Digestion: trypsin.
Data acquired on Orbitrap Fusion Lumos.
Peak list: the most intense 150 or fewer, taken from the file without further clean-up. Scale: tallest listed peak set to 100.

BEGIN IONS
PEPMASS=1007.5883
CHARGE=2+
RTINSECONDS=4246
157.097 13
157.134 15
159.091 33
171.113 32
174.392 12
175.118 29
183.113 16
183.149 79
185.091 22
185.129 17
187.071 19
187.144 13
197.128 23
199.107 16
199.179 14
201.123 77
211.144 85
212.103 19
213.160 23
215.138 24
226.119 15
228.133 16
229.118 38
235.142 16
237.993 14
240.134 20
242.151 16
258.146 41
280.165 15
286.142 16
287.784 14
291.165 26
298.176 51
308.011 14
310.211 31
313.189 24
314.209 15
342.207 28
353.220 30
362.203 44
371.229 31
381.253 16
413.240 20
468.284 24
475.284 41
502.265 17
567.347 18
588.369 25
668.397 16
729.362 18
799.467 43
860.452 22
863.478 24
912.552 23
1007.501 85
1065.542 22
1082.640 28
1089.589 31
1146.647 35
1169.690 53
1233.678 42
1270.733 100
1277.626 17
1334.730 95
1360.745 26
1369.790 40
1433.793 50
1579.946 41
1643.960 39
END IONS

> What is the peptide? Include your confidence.
LGISPIVTSGLIM(+15.99)QLLAGSK
Certainty: strong
Runners-up: LGSIPIVTSGLIM(+15.99)QLLAGSK, very weak

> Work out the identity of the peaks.
171.113 b2, 240.134 GIS-H2O internal, 242.151 LAG internal, 258.146 GIS internal, 280.165 ISP-H2O internal, 291.165 y3, 298.176 ISP internal, 310.211 PIV internal, 314.209 IVT internal, 353.220 b4-H2O, 362.203 y4, 371.229 b4, 468.284 b5, 475.284 y5, 502.265 LIM(+15.99)Q internal, 588.369 y6, 799.467 y8-CH4SO, 863.478 y8, 912.552 y9-CH4SO, 1146.647 y11, 1169.690 y12-CH4SO, 1233.678 y12, 1270.733 y13-CH4SO, 1334.730 y13, 1433.793 y14, 1579.946 y16-CH4SO, 1643.960 y16

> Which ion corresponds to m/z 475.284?
Peak at m/z 475.284, assigned y5: the last 5 residues (LAGSK), charge 1+.

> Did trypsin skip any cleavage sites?
Zero missed sites.

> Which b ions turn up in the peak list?
b2, b4 and b5.